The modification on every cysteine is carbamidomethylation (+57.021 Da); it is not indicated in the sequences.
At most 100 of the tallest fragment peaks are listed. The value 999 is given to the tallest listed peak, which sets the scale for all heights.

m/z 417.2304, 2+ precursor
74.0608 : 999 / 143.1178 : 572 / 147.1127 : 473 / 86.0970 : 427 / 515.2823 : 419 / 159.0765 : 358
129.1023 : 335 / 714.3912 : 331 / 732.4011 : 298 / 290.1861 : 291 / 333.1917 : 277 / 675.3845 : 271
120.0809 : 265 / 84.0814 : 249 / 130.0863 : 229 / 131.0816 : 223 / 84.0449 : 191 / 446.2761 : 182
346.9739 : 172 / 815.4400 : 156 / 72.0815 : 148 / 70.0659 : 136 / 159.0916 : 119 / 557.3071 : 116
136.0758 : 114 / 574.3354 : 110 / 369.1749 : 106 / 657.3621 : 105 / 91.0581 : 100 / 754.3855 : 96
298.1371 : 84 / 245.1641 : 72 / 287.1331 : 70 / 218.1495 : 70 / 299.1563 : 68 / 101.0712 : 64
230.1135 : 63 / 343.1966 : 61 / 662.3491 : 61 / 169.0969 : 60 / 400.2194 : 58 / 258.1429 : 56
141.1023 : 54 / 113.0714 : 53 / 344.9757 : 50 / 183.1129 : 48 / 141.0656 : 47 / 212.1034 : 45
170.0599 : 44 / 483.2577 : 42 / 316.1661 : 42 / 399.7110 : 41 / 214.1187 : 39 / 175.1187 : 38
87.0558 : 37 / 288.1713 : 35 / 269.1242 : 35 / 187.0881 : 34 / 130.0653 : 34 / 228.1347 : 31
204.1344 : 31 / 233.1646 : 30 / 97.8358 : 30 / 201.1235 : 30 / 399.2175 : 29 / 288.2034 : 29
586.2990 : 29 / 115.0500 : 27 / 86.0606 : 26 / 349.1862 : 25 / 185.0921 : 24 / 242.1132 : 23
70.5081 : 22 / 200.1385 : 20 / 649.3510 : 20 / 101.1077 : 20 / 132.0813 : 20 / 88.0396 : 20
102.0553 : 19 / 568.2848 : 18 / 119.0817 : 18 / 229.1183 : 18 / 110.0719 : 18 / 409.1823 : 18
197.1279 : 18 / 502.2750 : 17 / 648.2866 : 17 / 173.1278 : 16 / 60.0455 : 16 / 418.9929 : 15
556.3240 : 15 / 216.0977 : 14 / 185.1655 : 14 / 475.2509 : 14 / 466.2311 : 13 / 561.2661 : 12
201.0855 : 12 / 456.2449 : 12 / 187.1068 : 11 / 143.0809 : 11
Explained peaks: 147.1127 is y1 +K | 333.1917 is y2 +W | 446.2761 is y3 +L | 574.3354 is y4 +Q | 675.3845 is y5 +T | 732.4011 is y6 +G | 159.0765 is b2 +TG | 129.1023 is y1-H2O | 130.0863 is y1-NH3 | 316.1661 is y2-NH3 | 556.3240 is y4-H2O | 557.3071 is y4-NH3 | 714.3912 is y6-H2O | 141.0656 is b2-H2O | 242.1132 is b3-H2O | 483.2577 is b5-H2O | 74.0608 is a1 | 131.0816 is a2 | 212.1034 is TQ-H2O internal | 230.1135 is TQ internal | 269.1242 is GTQ-H2O internal | 287.1331 is GTQ internal | 343.1966 is TQL internal | 400.2194 is GTQL internal | 84.0449 is imm Q-NH3 | 84.0814 is imm K-NH3 | 86.0970 is imm L/I | 101.0712 is imm Q | 101.1077 is imm K | 159.0916 is imm W
Match: TGTQLWK
ID confidence: probable, 90%
Also possible: TGTQIWK (outside chance, 10%)
Mass alone cannot separate the I and L versions.
Elemental formula: C38H60N10O11 | Precursor mass error: +2.3 ppm | Cleavages seen: 6 of 6 | Measured neutral mass: 832.446 Da | Order not fixed by the main ion series: none

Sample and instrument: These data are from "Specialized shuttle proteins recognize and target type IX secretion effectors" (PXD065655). The origin of the sample is Flavobacterium johnsoniae. Sample conditions: strain: CJ1827 (streptomycin-resistant derivative of ATCC 17061); material: cell lysate; medium: Casitone Yeast Extract (CYE); extract: anti-GFP co-immunoprecipitation after DSSO cross-linking. Digest: trypsin. Data were collected on Q Exactive Plus. Processing: isotope clusters collapsed and converted to charge 1; other peaks left as measured.